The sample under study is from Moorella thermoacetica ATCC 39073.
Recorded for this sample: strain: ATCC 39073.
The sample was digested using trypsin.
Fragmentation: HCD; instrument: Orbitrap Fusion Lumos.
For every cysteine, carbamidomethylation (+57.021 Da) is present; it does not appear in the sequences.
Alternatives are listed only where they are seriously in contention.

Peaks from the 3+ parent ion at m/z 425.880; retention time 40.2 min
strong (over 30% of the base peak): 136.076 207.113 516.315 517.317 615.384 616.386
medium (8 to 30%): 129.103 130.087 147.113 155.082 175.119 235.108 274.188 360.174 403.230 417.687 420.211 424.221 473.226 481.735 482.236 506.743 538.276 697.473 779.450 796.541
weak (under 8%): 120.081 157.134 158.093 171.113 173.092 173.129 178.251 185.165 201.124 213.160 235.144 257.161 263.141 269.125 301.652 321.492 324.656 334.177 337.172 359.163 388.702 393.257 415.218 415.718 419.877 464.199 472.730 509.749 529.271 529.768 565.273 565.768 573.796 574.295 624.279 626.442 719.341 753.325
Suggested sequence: not identified